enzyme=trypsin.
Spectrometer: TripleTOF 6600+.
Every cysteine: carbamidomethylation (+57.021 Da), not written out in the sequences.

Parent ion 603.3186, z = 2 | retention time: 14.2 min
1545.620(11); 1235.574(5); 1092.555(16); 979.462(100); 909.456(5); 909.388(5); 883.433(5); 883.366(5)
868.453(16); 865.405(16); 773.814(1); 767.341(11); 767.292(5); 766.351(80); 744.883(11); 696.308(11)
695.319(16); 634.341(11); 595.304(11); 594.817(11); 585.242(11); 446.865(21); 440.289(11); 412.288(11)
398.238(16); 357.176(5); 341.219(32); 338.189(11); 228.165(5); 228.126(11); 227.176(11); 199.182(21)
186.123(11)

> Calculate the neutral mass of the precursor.
That works out to 1204.623 Da: (m/z − 1.00728) × 2.

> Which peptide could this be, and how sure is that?
ILNVAQNDYR
Estimated confidence: 99%

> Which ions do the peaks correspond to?
| m/z | ion |
|---|---|
| 199.182 | a2 |
| 227.176 | b2 |
| 338.189 | y2 |
| 341.219 | b3 |
| 398.238 | int LNVA |
| 440.289 | b4 |
| 695.319 | y5 |
| 766.351 | y6 |
| 868.453 | b8 |
| 979.462 | y8 |
| 1092.555 | y9 |